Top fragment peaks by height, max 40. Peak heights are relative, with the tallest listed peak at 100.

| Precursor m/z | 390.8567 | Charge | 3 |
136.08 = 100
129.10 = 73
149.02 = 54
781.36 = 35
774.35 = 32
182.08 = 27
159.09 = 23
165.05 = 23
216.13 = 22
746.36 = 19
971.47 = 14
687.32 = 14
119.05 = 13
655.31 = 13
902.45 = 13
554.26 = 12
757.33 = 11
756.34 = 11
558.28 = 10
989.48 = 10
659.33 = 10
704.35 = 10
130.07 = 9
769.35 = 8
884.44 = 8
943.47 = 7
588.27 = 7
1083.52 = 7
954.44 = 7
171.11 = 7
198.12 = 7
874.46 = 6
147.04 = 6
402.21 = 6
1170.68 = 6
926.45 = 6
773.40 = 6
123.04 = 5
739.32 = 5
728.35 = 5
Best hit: SKWNTRESY (0.99)
Formula: C51H75N15O17
Theoretical neutral mass: 1169.5465 Da
Error: +1.5 ppm
Bond coverage: 7 of 8
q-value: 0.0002
Organism: Homo sapiens
Order not fixed by the main ion series: R6-E7
Annotated peaks: 136.08 [imm Y], 159.09 [imm W], 182.08 [y1], 198.12 [b2-H2O], 216.13 [b2], 402.21 [b3], 554.26 [y4], 558.28 [int(WNTR)], 655.31 [y5], 769.35 [y6], 874.46 [a7], 884.44 [b7-H2O], 902.45 [b7], 971.47 [b8-H2O], 989.48 [b8], 1083.52 [y8]

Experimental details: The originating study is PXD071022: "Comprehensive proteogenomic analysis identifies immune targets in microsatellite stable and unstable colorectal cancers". Species sampled: Homo sapiens. The sample: material: primary tumor tissue (colon); clinical group: colorectal adenocarcinoma; extract: HLA class I peptides (W6/32 immunoprecipitation). Proteolytic digestion was not part of the sample preparation. Spectrometer: Orbitrap Ascend.